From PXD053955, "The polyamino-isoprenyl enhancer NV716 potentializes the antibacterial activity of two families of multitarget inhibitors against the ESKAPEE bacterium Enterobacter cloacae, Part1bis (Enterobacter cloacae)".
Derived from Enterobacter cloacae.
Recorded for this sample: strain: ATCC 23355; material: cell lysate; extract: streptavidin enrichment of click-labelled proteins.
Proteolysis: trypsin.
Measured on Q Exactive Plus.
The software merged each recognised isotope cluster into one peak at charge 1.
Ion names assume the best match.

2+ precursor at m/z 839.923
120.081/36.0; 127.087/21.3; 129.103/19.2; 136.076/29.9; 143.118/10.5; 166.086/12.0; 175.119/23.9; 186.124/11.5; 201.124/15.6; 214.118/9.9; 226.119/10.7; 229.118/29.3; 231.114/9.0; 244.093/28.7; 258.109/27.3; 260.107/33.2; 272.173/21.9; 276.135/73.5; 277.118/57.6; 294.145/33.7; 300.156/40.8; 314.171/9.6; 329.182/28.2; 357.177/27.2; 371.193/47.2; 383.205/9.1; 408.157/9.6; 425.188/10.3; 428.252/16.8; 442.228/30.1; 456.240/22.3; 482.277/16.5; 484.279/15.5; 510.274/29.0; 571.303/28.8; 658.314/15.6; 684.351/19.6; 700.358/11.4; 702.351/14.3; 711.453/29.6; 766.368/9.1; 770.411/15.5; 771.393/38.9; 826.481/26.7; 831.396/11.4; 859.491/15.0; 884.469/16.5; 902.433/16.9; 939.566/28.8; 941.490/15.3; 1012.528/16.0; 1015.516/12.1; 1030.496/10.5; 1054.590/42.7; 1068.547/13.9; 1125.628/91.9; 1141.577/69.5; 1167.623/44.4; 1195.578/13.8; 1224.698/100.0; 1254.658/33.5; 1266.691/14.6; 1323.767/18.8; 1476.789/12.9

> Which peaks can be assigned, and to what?
m/z 166.086: y(1) +F
m/z 294.145: y(2) +Q
m/z 425.188: y(3) +M
m/z 1195.578: y(10)
m/z 229.118: b(2) +ID
m/z 300.156: b(3) +A
m/z 371.193: b(4) +A
m/z 484.279: b(5) +L
m/z 684.351: b(7) +AE
m/z 941.490: b(9) +KE
m/z 1012.528: b(10) +A
m/z 1141.577: b(11) +E
m/z 1254.658: b(12) +L
m/z 276.135: y(2)-H2O
m/z 277.118: y(2)-NH3
m/z 408.157: y(3)-NH3
m/z 201.124: a(2)
m/z 258.109: DAA internal
m/z 314.171: LAE internal
m/z 329.182: AEK internal
m/z 120.081: imm(F)

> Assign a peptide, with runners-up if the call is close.
IDAALAEKEAELMQF
Match probability: 0.99